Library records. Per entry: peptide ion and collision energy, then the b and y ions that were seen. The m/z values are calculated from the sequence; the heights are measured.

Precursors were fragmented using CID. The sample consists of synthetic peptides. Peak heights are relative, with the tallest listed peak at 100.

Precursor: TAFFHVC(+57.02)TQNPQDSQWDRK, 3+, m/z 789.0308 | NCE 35
[
303.214|26 y2;
320.160|14 b3;
366.693|3 y5^2+;
410.209|23 y6^2+;
418.241|10 y3;
432.197|9 b7^2+;
467.229|7 b4;
546.750|6 b9^2+;
580.278|61 y9^2+;
603.772|6 b10^2+;
604.288|35 b5;
637.300|16 y10^2+;
652.298|6 b11^2+;
701.329|6 y11^2+;
703.356|32 b6;
716.327|14 b12^2+;
732.379|14 y5;
751.853|20 y12^2+;
773.841|39 b13^2+;
817.357|3 b14^2+;
819.411|22 y6;
831.868|75 y13^2+;
863.387|14 b7;
881.386|84 b15^2+;
934.438|16 y7;
949.932|100 y15^2+;
964.435|10 b8;
974.426|7 b16^2+;
1023.466|49 y16^2+;
1031.939|13 b17^2+;
1062.496|10 y8;
1092.493|17 b9;
1097.000|33 y17^2+;
1109.990|7 b18^2+;
1132.519|3 y18^2+;
1159.549|16 y9;
1206.536|33 b10;
1273.592|4 y10;
1431.647|4 b12;
1502.698|3 y12;
1546.674|7 b13
]

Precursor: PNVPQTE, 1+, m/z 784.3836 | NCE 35
[
311.171|3 b3;
408.224|2 b4;
474.219|100 y4;
536.283|5 b5;
573.288|18 y5;
637.330|11 b6
]

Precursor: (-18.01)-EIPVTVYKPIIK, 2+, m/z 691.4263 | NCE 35
[
260.197|3 y2;
322.176|5 b3;
381.250|1 y6^2+;
421.245|4 b4;
470.334|21 y4;
481.308|24 y8^2+;
505.289|5 b9^2+;
522.292|8 b5;
530.842|2 y9^2+;
561.832|2 b10^2+;
579.368|100 y10^2+;
598.429|16 y5;
621.361|3 b6;
761.492|74 y6;
784.424|2 b7;
860.560|30 y7;
961.608|34 y8;
1060.677|4 y9;
1122.656|3 b10;
1157.729|1 y10;
1235.740|2 b11
]

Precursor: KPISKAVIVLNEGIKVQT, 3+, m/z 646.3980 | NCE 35
[
226.155|3 b2;
248.124|5 y2;
313.205|1 b6^2+;
339.239|5 b3;
347.193|3 y3;
362.739|2 b7^2+;
419.281|14 b8^2+;
426.271|4 b4;
444.743|3 y8^2+;
468.816|23 b9^2+;
475.287|31 y4;
501.285|5 y9^2+;
525.358|61 b10^2+;
550.819|4 y10^2+;
554.366|6 b5;
582.379|24 b11^2+;
588.372|16 y5;
607.361|64 y11^2+;
625.403|25 b6;
675.411|16 b13^2+;
724.472|14 b7;
731.953|70 b14^2+;
756.461|9 y14^2+;
774.436|24 y7;
796.001|25 b15^2+;
799.977|6 y15^2+;
837.556|22 b8;
845.535|80 b16^2+;
856.519|5 y16^2+;
888.479|40 y8;
905.046|33 y17^2+;
909.564|100 b17^2+;
936.624|11 b9;
1001.563|12 y9;
1049.708|8 b10;
1100.631|4 y10;
1163.751|1 b11
]

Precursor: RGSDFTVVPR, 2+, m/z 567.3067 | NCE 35
[
175.119|3 y1;
214.130|1 b2;
272.172|9 y2;
301.162|3 b3;
332.656|2 b6^2+;
371.240|3 y3;
382.190|1 b7^2+;
416.189|68 b4;
417.229|14 y7^2+;
431.725|8 b8^2+;
460.745|4 y8^2+;
470.309|4 y4;
480.251|3 b9^2+;
489.256|3 y9^2+;
571.356|2 y5;
664.305|3 b6;
718.425|100 y6;
763.373|14 b7;
833.452|4 y7;
862.442|36 b8;
920.484|4 y8;
959.495|5 b9;
977.505|17 y9
]

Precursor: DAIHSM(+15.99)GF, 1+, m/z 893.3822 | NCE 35
[
370.143|3 y3;
437.214|50 b4;
457.175|7 y4;
524.246|46 b5;
594.234|100 y5;
671.282|47 b6;
707.318|31 y6;
728.303|37 b7;
778.355|25 y7
]

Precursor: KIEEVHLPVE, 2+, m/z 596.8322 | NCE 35
[
242.186|1 b2;
247.129|3 y2;
344.182|49 y3;
368.703|2 b6^2+;
371.229|2 b3;
425.245|4 b7^2+;
457.266|15 y4;
473.771|11 b8^2+;
500.271|5 b4;
523.306|64 b9^2+;
532.785|2 y9^2+;
693.393|5 y6;
736.399|17 b6;
822.436|5 y7;
849.483|100 b7;
946.536|1 b8;
951.478|12 y8;
1045.604|3 b9;
1064.562|12 y9
]

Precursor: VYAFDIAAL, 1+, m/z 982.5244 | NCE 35
[
334.176|2 b3;
502.287|2 y5;
596.271|5 b5;
649.356|8 y6;
709.356|22 b6;
720.393|11 y7;
780.393|52 b7;
851.430|100 b8
]

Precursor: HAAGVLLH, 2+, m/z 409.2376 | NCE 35
[
156.077|79 y1;
209.103|59 b2;
218.619|7 b5^2+;
269.161|17 y2;
269.671|2 y5^2+;
280.140|7 b3;
331.703|2 b7^2+;
337.162|2 b4;
382.245|8 y3;
436.230|8 b5;
481.313|2 y4;
538.335|15 y5;
549.314|30 b6;
609.372|71 y6;
662.398|100 b7;
680.409|29 y7
]